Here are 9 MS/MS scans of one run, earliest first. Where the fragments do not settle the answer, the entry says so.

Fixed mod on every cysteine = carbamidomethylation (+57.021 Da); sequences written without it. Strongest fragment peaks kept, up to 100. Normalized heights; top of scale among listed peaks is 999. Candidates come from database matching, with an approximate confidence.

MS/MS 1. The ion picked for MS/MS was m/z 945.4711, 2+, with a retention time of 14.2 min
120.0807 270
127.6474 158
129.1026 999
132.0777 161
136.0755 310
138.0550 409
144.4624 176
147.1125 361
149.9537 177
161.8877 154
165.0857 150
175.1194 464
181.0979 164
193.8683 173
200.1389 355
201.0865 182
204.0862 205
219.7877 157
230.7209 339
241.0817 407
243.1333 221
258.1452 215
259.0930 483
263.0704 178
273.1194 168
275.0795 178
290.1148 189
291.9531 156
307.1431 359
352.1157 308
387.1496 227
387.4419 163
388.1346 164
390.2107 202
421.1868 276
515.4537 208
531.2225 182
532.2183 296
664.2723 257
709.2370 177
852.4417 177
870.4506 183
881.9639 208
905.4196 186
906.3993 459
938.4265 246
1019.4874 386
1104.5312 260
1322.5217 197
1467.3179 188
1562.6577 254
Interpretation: none found

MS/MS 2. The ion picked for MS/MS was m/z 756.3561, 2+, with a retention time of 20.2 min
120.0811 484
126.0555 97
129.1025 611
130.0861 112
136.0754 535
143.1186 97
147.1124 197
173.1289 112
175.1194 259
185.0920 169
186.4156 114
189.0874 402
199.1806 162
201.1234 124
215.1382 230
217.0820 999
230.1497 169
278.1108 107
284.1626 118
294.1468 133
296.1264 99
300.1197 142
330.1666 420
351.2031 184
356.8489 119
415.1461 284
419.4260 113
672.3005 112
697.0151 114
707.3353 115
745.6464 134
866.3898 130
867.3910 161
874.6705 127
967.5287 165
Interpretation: unidentified

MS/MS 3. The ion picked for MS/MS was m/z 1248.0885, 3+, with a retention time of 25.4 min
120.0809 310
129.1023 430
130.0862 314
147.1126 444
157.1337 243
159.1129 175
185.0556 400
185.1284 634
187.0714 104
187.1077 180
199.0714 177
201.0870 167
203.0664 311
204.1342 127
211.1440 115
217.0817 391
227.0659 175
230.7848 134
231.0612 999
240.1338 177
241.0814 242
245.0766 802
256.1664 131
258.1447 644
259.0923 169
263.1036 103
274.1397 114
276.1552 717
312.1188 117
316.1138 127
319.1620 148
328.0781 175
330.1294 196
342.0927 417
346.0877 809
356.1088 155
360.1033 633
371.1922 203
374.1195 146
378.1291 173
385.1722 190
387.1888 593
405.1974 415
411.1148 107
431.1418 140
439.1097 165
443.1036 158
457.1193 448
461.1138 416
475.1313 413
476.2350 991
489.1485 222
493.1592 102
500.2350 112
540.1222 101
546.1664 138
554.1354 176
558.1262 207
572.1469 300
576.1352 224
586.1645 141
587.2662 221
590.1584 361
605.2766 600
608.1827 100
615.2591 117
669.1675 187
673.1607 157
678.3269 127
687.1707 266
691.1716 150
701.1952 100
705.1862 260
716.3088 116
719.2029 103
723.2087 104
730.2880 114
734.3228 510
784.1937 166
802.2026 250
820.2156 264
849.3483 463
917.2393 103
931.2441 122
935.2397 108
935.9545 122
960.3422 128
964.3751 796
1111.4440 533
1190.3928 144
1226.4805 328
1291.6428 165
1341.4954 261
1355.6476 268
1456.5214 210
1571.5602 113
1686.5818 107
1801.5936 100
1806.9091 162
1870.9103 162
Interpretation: no reliable match

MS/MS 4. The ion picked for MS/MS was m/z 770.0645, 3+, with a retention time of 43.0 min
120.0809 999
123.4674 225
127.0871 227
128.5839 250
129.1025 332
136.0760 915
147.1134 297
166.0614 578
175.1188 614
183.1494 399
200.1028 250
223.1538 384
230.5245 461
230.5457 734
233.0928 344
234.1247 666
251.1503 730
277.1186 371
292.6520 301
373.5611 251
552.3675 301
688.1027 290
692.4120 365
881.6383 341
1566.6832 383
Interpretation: no confident match

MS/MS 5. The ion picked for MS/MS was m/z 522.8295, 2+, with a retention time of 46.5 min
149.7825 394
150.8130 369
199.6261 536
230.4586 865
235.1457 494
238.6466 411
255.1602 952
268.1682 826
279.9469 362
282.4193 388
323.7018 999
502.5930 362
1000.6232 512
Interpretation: none found

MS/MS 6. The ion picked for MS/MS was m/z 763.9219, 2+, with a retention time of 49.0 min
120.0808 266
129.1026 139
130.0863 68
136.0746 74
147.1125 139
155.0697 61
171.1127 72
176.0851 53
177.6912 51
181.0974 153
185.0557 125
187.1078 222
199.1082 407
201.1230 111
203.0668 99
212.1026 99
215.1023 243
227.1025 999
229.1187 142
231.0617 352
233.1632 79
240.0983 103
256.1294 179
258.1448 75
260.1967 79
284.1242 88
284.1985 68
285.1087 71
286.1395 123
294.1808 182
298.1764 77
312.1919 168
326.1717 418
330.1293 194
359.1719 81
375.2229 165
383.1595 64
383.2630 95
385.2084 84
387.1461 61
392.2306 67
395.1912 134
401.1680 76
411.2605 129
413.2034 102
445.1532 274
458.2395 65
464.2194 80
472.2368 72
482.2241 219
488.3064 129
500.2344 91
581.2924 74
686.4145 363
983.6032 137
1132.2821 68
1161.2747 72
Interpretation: DDVDVALLPTIVEK
ID confidence: 99%
Modifications: none
Explained intensity: 34%
Taxon: Homo sapiens
Residues whose order the peaks leave open: A6-L8, P9-T10, V12-E13
Ion assignments:
  686.4145 y6
  231.0617 b2
  445.1532 b4
  330.1293 b3
  294.1808 int(LPT-H2O)
  312.1919 int(LPT)
  375.2229 y3
  129.1026 y1-H2O
  147.1125 y1
  983.6032 y9
  411.2605 int(PTIV)
  488.3064 y4
  286.1395 int(DVA)
  203.0668 a2
  385.2084 int(VDVA)
  258.1448 y2-H2O
  130.0863 y1-NH3
  284.1985 int(VAL)

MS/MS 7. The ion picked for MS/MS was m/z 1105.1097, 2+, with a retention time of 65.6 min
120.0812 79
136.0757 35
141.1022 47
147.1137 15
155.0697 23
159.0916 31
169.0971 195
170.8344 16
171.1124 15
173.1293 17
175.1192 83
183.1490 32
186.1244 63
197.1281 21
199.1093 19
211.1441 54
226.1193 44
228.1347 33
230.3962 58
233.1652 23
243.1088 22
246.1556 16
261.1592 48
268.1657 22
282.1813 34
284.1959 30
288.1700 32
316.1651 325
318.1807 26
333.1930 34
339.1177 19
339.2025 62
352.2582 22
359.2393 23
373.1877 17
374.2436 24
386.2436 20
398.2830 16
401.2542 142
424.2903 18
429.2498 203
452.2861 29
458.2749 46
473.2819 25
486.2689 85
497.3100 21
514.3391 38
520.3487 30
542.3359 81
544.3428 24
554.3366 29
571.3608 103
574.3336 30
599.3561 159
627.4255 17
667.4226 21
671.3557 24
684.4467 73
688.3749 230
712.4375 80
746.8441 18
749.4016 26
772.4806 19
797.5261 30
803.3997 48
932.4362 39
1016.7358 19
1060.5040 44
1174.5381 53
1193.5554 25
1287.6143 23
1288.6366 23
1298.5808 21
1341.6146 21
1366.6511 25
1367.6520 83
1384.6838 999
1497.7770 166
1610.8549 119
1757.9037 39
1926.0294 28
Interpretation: no reliable match

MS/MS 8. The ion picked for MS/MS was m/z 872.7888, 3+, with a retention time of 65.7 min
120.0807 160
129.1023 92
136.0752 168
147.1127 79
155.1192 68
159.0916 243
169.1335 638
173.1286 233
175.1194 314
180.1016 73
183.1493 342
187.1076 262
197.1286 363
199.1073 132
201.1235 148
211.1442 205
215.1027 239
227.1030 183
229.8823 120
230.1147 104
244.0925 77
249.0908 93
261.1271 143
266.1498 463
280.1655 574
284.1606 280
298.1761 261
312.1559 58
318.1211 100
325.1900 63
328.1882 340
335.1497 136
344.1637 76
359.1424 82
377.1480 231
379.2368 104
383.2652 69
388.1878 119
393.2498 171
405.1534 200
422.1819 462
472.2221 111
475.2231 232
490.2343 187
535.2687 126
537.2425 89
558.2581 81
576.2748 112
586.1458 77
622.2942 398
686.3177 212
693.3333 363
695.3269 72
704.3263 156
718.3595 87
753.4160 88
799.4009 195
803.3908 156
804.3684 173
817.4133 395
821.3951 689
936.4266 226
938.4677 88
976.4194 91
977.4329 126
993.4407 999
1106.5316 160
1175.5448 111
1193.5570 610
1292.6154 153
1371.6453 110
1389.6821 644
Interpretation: no confident match

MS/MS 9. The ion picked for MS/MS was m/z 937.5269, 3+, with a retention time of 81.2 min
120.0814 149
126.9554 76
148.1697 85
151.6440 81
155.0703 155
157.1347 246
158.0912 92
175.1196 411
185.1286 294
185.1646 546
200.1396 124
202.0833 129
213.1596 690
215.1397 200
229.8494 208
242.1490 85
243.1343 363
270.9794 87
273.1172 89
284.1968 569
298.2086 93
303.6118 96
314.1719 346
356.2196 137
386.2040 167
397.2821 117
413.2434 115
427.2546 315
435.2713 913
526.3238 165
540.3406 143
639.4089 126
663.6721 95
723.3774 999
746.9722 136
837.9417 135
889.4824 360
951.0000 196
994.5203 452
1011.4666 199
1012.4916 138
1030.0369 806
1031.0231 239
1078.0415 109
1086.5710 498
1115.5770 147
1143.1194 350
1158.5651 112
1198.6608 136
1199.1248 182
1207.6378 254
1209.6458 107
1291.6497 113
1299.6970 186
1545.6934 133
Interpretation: LVALELLASNIIDAQNSRPIEDLFR
ID confidence: 99%
Modifications: none
Explained intensity: 79%
Taxon: Homo sapiens
Residues whose order the peaks leave open: L1-V2, N10-D13, A14-R18, P19-D22, L23-F24
Ion assignments:
  723.3774 y12++
  435.2713 y3
  1030.0369 y18++
  213.1596 b2
  284.1968 b3
  185.1646 a2
  1086.5710 y19++
  994.5203 y17++
  175.1196 y1
  243.1343 int(LE)
  889.4824 y7
  1143.1194 y20++
  314.1719 int(ALE)
  427.2546 int(ALEL)
  185.1286 int(AL)
  1207.6378 y21++
  157.1347 int(AL-CO)
  215.1397 int(LE-CO)
  951.0000 y16++
  1299.6970 y23++
  1199.1248 y21-NH3++
  386.2040 int(LASN)
  526.3238 b5
  120.0814 imm(F)
  1115.5770 y9-NH3
  356.2196 int(LEL)
  202.0833 int(SN)
  639.4089 b6
  397.2821 b4
  413.2434 int(VALE)
  158.0912 y1-NH3
  273.1172 int(ASN)

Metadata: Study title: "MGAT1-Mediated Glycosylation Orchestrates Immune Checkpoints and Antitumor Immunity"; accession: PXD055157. The sample originates from Homo sapiens. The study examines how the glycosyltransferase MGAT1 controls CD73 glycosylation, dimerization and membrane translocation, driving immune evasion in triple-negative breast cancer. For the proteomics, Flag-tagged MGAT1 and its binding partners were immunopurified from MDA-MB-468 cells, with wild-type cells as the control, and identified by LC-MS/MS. NP-40 lysis, anti-Flag M2 immunopurification, 3×Flag peptide elution, on-bead LysC/trypsin digestion, HLB desalting; Evosep LC on CSH C18 column, Q Exactive Plus DDA (top 20, HCD). Conditions of this sample: strain: MDA-MB-468; material: cell lysate; extract: anti-Flag immunopurification, on-bead digest. Proteins were cut into peptides with trypsin. MS instrument: Q Exactive Plus | fragmentation: HCD.